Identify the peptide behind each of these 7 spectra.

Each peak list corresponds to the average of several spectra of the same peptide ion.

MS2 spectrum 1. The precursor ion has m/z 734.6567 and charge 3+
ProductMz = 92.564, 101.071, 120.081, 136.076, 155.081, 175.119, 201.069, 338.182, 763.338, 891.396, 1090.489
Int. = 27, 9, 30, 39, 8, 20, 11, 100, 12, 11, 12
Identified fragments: 175.119 (y_1) | 338.182 (y_2) | 763.338 (y_5) | 891.396 (y_6) | 1090.489 (y_8) | 155.081 (int. GP) | 201.069 (int. PC) | 101.071 (immonium Q) | 120.081 (immonium F) | 136.076 (immonium Y)
Peptide candidates:
- SGPCVEGGPDNVAQQFYDYR, probability 0.90
PTMs: none
Theoretical neutral mass: 2200.9484 Da
Intensity explained: 90%
Bonds covered: 5 of 19
Residues the ladder does not order: S1-V12, A13-Q14, F16-D18

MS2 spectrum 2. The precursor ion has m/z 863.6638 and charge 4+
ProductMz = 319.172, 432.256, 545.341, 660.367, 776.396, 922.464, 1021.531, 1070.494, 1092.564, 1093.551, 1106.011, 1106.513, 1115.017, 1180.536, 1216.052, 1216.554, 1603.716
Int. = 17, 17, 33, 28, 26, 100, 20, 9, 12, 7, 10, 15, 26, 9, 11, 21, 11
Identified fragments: 319.172 (y_3) | 432.256 (y_4) | 545.341 (y_5) | 660.367 (y_6) | 922.464 (y_8) | 1021.531 (y_9) | 1092.564 (y_10) | 1603.716 (b_15) | 1115.017 (b_22++) | 1180.536 (b_23++) | 1216.052 (b_24++) | 1070.494 (b_21-H2O++) | 1106.011 (b_22-H2O++) | 1106.513 (b_22-NH3++) | 1093.551 (y_10 iso1) | 1216.554 (b_24++ iso1)
Peptide candidates:
- SLEANNGHDGTWIAHPGLADTAMAVFN[+0.9840]DILGSR, probability 0.90
PTMs: deamidation on N27
Theoretical neutral mass: 3450.6263 Da
Intensity explained: 93%
Bonds covered: 9 of 32
Residues the ladder does not order: S1-H15, P16-A22, F26-N27, G31-R33

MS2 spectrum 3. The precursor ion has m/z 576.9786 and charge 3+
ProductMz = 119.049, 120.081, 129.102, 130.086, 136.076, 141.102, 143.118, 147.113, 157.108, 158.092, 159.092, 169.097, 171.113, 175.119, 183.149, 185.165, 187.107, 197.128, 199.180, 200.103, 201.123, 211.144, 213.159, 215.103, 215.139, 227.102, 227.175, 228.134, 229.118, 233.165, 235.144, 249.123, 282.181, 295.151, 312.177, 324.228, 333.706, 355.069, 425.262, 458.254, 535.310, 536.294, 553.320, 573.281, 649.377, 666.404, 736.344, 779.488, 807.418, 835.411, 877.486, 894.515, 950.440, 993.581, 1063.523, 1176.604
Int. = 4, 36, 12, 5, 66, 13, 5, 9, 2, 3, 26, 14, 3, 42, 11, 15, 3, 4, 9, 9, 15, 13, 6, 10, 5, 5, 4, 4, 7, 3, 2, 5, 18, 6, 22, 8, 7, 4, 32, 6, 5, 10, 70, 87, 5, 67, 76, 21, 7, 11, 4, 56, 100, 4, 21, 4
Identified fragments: 175.119 (y_1) | 312.177 (y_2) | 425.262 (y_3) | 553.320 (y_4) | 666.404 (y_5) | 333.706 (y_5++) | 779.488 (y_6) | 894.515 (y_7) | 993.581 (y_8) | 458.254 (b_4) | 573.281 (b_5) | 736.344 (b_6) | 835.411 (b_7) | 950.440 (b_8) | 1063.523 (b_9) | 1176.604 (b_10) | 157.108 (y_1-H2O) | 158.092 (y_1-NH3) | 295.151 (y_2-NH3) | 535.310 (y_4-H2O) | 536.294 (y_4-NH3) | 649.377 (y_5-NH3) | 877.486 (y_7-NH3) | 807.418 (a_7) | 143.118 (int. LG-CO) | 171.113 (int. LG) | 187.107 (int. VD-CO) | 199.180 (int. IL-CO) | 201.123 (int. DI-CO) | 215.103 (int. VD) | 227.175 (int. IL) | 229.118 (int. DI) | 136.076 (immonium Y)
Peptide candidates:
- RLGMDYVDILQIHR, probability 0.99
PTMs: none
Theoretical neutral mass: 1727.9141 Da
Intensity explained: 77%
Bonds covered: 10 of 13
Residues the ladder does not order: R1-M4

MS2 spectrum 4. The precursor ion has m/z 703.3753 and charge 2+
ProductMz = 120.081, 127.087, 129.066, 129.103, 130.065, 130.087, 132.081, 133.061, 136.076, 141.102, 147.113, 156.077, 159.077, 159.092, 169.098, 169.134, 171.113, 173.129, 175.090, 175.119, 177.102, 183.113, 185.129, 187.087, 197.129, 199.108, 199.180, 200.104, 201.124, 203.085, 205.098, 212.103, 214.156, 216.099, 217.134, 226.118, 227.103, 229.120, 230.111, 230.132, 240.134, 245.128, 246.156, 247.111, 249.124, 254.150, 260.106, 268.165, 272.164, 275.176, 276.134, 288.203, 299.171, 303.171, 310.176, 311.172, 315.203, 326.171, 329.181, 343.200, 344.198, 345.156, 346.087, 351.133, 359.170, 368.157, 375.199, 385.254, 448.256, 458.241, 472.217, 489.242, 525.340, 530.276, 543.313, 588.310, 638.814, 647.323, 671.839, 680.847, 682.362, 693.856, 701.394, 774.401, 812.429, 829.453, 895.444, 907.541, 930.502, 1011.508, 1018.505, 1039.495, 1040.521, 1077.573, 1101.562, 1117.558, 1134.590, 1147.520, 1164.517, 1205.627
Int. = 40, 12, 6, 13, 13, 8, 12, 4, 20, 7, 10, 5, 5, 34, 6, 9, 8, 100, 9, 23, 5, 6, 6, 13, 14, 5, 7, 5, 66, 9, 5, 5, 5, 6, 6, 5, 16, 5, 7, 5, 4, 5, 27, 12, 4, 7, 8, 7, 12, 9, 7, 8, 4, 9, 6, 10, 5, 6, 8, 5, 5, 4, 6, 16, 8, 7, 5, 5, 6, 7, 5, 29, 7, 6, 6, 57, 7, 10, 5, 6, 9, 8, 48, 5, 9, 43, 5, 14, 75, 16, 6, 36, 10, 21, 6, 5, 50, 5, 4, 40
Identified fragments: 175.119 (y_1) | 246.156 (y_2) | 375.199 (y_3) | 489.242 (y_4) | 588.310 (y_5) | 701.394 (y_6) | 829.453 (y_7) | 930.502 (y_8) | 1077.573 (y_9) | 1134.590 (y_10) | 1205.627 (y_11) | 201.124 (b_2) | 272.164 (b_3) | 329.181 (b_4) | 472.217 (y_4-NH3) | 812.429 (y_7-NH3) | 1117.558 (y_10-NH3) | 183.113 (b_2-H2O) | 254.150 (b_3-H2O) | 311.172 (b_4-H2O) | 458.241 (b_5-H2O) | 173.129 (a_2) | 129.066 (int. AG) | 177.102 (int. GF-CO) | 185.129 (int. LA) | 205.098 (int. GF) | 212.103 (int. TQ-H2O) | 230.111 (int. TQ) | 249.124 (int. FT) | 276.134 (int. AGF) | 343.200 (int. TQI) | 120.081 (immonium F)
Peptide candidates:
- SLAGFTQIVNEAR, probability 0.99
PTMs: none
Theoretical neutral mass: 1404.7361 Da
Intensity explained: 56%
Bonds covered: 11 of 12
Residues the ladder does not order: S1-L2

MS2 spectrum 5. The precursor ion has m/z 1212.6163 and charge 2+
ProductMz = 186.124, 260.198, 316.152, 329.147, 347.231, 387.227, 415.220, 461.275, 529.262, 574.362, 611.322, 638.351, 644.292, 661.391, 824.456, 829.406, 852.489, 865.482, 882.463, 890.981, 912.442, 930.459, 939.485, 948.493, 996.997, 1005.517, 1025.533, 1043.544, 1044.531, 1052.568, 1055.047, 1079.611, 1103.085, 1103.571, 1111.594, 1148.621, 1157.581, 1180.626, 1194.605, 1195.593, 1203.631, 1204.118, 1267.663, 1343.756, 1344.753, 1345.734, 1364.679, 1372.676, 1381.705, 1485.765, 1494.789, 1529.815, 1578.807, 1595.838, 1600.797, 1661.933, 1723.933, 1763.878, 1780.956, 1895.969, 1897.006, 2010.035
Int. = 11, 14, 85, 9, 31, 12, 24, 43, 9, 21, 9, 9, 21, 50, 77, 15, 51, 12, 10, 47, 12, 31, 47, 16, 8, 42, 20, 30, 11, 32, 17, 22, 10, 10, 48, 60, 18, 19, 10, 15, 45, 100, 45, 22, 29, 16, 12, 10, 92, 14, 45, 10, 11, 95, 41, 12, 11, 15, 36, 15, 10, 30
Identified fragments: 260.198 (y_2) | 347.231 (y_3) | 461.275 (y_4) | 574.362 (y_5) | 661.391 (y_6) | 824.456 (y_7) | 939.485 (y_8) | 1052.568 (y_9) | 1180.626 (y_10) | 1267.663 (y_11) | 1381.705 (y_12) | 1494.789 (y_13) | 1595.838 (y_14) | 1723.933 (y_15) | 1780.956 (y_16) | 890.981 (y_16++) | 1895.969 (y_17) | 948.493 (y_17++) | 2010.035 (y_18) | 1005.517 (y_18++) | 1055.047 (y_19++) | 1111.594 (y_20++) | 316.152 (b_3) | 415.220 (b_4) | 529.262 (b_5) | 644.292 (b_6) | 829.406 (b_8) | 930.459 (b_9) | 1043.544 (b_10) | 1157.581 (b_11) | 1372.676 (b_13) | 1485.765 (b_14) | 1600.797 (b_15) | 1364.679 (y_12-NH3) | 1578.807 (y_14-NH3) | 882.463 (y_16-NH3++) | 996.997 (y_18-NH3++) | 1103.085 (y_20-NH3++) | 912.442 (b_9-H2O) | 1025.533 (b_10-H2O) | 387.227 (a_4) | 1204.118 (p-NH3++) | 186.124 (int. GK) | 329.147 (int. VND) | 1044.531 (b_10 iso1) | 1103.571 (y_20-NH3++ iso1)
Peptide candidates:
- SDLVNDGKTINSQLDYSLNSLK, probability 0.99
PTMs: none
Theoretical neutral mass: 2423.2180 Da
Intensity explained: 80%
Bonds covered: 19 of 21
Residues the ladder does not order: S1-D2, L21-K22

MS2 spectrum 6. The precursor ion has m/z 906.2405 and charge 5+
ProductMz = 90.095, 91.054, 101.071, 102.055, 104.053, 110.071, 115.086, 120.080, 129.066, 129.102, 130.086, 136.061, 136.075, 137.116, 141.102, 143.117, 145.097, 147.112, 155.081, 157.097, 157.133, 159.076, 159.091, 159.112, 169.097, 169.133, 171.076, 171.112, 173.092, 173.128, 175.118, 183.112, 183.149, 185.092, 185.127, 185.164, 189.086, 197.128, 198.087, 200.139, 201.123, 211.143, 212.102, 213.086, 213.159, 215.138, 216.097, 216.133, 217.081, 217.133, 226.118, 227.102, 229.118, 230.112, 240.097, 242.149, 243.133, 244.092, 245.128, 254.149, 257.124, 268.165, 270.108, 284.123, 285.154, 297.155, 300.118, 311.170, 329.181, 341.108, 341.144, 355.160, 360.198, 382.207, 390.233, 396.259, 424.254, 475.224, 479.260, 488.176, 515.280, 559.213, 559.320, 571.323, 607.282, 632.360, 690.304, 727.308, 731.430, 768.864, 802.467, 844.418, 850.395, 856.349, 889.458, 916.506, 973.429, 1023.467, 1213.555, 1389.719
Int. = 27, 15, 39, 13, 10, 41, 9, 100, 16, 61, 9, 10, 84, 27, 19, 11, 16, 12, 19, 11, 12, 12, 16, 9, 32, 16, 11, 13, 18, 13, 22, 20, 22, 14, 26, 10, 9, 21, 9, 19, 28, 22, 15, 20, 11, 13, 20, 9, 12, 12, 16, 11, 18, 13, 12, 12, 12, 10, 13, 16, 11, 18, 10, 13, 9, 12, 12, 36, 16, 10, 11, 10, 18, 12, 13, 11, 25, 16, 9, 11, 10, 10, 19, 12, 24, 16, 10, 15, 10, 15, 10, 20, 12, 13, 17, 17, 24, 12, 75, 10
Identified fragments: 175.118 (y_1) | 360.198 (y_3) | 475.224 (y_4) | 727.308 (y_6) | 856.349 (y_7) | 1213.555 (y_10) | 607.282 (y_10++) | 216.133 (b_2) | 768.864 (b_14++) | 850.395 (b_15++) | 973.429 (b_17++) | 198.087 (int. GAS-H2O) | 216.097 (int. GAS) | 329.181 (int. GASL) | 101.071 (immonium Q) | 102.055 (immonium E) | 104.053 (immonium M) | 110.071 (immonium H) | 120.080 (immonium F) | 136.075 (immonium Y)
Peptide candidates:
- SKGESSLFSRDQVDYMDVSTQQVVSVGASLIPFLEHDDANR, probability 0.90
PTMs: none
Theoretical neutral mass: 4526.1660 Da
Intensity explained: 32%
Bonds covered: 10 of 40
Residues the ladder does not order: S1-K2, G3-D14, M16-D17, V18-I31, P32-L34, H36-D37, A39-N40

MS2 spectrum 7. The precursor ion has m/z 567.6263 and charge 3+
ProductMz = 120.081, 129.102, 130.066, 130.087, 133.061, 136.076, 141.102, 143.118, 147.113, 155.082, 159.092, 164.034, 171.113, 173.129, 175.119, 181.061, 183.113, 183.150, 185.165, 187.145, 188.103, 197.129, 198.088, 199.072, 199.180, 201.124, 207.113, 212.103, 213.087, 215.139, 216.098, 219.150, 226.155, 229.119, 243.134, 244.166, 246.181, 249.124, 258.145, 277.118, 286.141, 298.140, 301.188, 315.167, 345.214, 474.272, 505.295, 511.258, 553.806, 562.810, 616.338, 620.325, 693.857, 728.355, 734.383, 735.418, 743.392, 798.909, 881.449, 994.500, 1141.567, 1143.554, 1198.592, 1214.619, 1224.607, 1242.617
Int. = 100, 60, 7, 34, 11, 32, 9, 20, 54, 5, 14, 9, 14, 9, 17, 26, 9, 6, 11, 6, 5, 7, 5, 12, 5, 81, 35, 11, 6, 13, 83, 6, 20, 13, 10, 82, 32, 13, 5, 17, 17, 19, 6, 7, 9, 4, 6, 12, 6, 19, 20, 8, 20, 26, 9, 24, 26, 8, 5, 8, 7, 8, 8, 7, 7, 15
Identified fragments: 147.113 (y_1) | 244.166 (y_2) | 345.214 (y_3) | 505.295 (y_8++) | 562.810 (y_9++) | 620.325 (y_10++) | 693.857 (y_11++) | 743.392 (y_12++) | 216.098 (b_2) | 315.167 (b_3) | 129.102 (y_1-H2O) | 130.087 (y_1-NH3) | 226.155 (y_2-H2O) | 474.272 (y_4-H2O) | 553.806 (y_9-H2O++) | 734.383 (y_12-H2O++) | 798.909 (y_13-NH3++) | 198.088 (b_2-H2O) | 199.072 (b_2-NH3) | 298.140 (b_3-NH3) | 188.103 (a_2) | 249.124 (int. FT) | 511.258 (int. YVFT) | 120.081 (immonium F) | 136.076 (immonium Y)
Peptide candidates:
- SQVFDDRVYVFTPK, probability 0.99
PTMs: none
Theoretical neutral mass: 1699.8570 Da
Intensity explained: 53%
Bonds covered: 8 of 13
Residues the ladder does not order: S1-Q2, R7-F11

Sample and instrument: The sample comes from Escherichia coli. Fragmentation was carried out by HCD.